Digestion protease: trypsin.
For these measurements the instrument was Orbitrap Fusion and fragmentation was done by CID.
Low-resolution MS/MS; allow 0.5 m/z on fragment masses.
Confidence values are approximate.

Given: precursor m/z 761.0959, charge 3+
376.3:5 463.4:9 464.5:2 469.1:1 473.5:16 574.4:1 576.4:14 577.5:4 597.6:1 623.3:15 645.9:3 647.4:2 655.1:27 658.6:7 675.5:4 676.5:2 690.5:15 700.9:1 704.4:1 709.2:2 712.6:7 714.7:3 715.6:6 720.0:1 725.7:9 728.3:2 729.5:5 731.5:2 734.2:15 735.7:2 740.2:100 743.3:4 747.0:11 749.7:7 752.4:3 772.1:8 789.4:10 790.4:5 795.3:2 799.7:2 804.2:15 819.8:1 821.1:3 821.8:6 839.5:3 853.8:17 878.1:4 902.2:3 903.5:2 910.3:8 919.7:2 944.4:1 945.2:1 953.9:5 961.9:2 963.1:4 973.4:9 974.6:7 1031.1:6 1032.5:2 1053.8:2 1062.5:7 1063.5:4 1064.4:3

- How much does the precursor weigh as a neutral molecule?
  It comes to 2280.266 Da, via (m/z − 1.00728) × 3.

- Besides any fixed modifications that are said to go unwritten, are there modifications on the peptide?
  Yes. Modification entry: a TMT 6/10/11-plex tag on the N-terminus, a TMT 6/10/11-plex tag on K3, oxidation on M6 and a TMT 6/10/11-plex tag on K14.

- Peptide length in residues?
  Residues: 14.

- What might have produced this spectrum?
  [TMT6plex]-ENK[TMT6plex]DTM[Oxidation]DAINVLSK[TMT6plex]
Confidence: secure

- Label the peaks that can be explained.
  y1 (376.3); y2 (463.4); y3 (576.4); y4 (675.5); y5 (789.4); b7²⁺ (655.1); b8²⁺ (690.5); b9²⁺ (747.0); b10²⁺ (804.2); b11²⁺ (853.8); b12²⁺ (910.3); b4²⁺ or b2 (473.5); y2 isotope (464.5); y3 isotope (577.5); y4 isotope (676.5); y5 isotope (790.4)

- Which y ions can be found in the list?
  y1, y2, y3, y4 and y5.